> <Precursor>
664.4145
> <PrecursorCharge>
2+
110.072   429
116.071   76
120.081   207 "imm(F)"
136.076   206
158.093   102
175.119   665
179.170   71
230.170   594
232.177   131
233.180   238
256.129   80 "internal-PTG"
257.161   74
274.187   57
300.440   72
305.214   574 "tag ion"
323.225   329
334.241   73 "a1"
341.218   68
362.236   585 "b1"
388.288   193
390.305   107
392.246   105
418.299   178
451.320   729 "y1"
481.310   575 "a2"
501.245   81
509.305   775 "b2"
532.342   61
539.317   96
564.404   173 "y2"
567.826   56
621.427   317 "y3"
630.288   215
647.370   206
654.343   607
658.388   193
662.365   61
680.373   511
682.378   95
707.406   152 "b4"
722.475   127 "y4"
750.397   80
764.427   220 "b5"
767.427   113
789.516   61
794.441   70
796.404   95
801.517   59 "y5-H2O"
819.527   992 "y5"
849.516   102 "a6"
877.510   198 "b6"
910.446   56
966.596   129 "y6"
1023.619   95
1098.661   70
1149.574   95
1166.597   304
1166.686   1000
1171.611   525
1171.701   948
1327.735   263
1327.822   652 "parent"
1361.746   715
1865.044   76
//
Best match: [TMTpro]-GFPTGLK[TMTpro] 0.99
Molecular formula: C50[13C]14H104N10[15N]4O15
Monoisotopic mass: 1326.8157 Da
Mass error: -0.9 ppm
Bond coverage: 6 of 6
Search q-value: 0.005
From protein: NADH dehydrogenase [ubiquinone] flavoprotein 1, mitochondrial (NDUFV1, P49821)
Position in protein: 92-98
Species: Homo sapiens
Residues the ladder does not order: none

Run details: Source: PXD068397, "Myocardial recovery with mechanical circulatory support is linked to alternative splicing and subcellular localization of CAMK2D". The biological source of the sample is Homo sapiens. The study seeks molecular signatures of myocardial recovery (reverse remodeling) after left ventricular assist device support in heart failure. Paired pre- and post-LVAD myocardial samples from responders and non-responders, plus non-failing control hearts, were profiled by RNA-seq and TMT proteomics and phosphoproteomics, with follow-up in rodent cardiomyocytes and engineered heart tissues. Protease: trypsin. The instrument used was Q Exactive HF-X. Fragment peaks have been charge-reduced to 1+ wherever their charge could be determined.